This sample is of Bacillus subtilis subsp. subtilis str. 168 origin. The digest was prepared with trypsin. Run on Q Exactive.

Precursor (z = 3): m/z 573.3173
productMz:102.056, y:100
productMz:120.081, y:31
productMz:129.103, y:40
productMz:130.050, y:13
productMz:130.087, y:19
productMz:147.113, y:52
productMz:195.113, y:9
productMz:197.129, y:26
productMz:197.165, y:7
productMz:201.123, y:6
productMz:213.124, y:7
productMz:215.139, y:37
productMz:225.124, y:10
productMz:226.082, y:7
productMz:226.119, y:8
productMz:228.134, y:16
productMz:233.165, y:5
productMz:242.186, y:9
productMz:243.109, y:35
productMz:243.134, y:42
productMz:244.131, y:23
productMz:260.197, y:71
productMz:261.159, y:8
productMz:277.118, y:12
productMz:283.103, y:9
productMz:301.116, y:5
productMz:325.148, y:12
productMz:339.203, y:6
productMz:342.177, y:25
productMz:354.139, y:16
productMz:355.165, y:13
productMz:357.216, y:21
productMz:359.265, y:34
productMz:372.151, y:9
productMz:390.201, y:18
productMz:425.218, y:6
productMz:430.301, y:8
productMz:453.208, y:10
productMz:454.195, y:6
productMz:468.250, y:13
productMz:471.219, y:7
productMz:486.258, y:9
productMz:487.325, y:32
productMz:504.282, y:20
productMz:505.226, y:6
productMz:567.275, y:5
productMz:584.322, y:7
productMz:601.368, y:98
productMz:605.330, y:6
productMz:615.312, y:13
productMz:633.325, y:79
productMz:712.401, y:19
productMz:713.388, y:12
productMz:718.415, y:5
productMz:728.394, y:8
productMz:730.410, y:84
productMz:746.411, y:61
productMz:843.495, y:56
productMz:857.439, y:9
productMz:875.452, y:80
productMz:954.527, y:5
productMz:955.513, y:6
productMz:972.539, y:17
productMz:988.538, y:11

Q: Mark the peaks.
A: 147.113 y1 +K; 260.197 y2 +L; 359.265 y3 +V; 430.301 y4 +A; 487.325 y5 +G; 601.368 y6 +N; 730.410 y7 +E; 843.495 y8 +L; 972.539 y9 +E; 244.131 b2 +KD; 357.216 b3 +L; 504.282 b4 +F; 633.325 b5 +E; 746.411 b6 +L; 875.452 b7 +E; 988.538 b8 +L; 129.103 y1-H2O; 130.087 y1-NH3; 242.186 y2-H2O; 712.401 y7-H2O; 713.388 y7-NH3; 954.527 y9-H2O; 955.513 y9-NH3; 226.119 b2-H2O; 339.203 b3-H2O; 615.312 b5-H2O; 728.394 b6-H2O; 857.439 b7-H2O; 486.258 b8-NH3(2+); 605.330 a5; 718.415 a6; 215.139 int. EL-CO; 225.124 int. EL-H2O; 228.134 int. GAV; 233.165 int. LF-CO; 243.109 int. NGA; 243.134 int. EL; 261.159 int. LF; 277.118 int. FE; 283.103 int. ENG-H2O; 301.116 int. ENG; 342.177 int. NGAV; 372.151 int. ENGA; 390.201 int. LFE; 102.056 E immonium; 120.081 F immonium

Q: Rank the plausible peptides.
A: KDLFELELENGAVLK [99%]